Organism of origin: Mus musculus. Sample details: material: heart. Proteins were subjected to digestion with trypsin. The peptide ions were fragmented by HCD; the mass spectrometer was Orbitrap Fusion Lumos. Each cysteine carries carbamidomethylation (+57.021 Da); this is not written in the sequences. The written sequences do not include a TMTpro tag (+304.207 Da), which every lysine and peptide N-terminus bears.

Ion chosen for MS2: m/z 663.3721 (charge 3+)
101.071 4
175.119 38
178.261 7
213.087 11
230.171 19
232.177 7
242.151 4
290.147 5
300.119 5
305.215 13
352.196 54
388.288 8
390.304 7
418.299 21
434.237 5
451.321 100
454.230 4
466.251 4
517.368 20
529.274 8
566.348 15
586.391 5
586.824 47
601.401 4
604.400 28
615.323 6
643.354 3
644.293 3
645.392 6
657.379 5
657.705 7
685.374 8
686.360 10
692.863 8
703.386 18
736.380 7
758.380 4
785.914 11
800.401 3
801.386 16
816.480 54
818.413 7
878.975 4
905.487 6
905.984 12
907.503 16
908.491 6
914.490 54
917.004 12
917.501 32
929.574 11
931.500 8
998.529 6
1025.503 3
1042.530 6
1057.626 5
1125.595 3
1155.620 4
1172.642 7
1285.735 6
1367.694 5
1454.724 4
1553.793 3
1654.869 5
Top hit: IVSPDLQLDASVRDR (fairly high)
Formula: C79[13C]7H147N23[15N]2O28
Precursor error: -3.9 ppm
Bonds covered: 9 of 14
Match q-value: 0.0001
Protein match: Titin (Ttn, A2ASS6)
Position in protein: 18308-18322
Precursor neutral mass: 1987.094 Da
Assigned peaks:
175.119	y1
290.147	y2
703.386	y6
352.196	y6^2
818.413	y7
931.500	y8
466.251	y8^2
1172.642	y10
586.824	y10^2
692.863	y12^2
736.380	y13^2
785.914	y14^2
418.299	b1
517.368	b2
604.400	b3
816.480	b5
1057.626	b7
1285.735	b9
907.503	b14^2
615.323	y5-NH3
685.374	y6-H2O
686.360	y6-NH3
800.401	y7-H2O
801.386	y7-NH3
1042.530	y9-NH3
1155.620	y10-NH3
1367.694	y12-NH3
1454.724	y13-NH3
1553.793	y14-NH3
586.391	b3-H2O
390.304	a1
657.379	p-H2O^3
657.705	p-NH3^3
213.087	int PD
242.151	int LQ
300.119	int SPD
454.230	int PDLQ
101.071	immonium Q
305.215	intact tag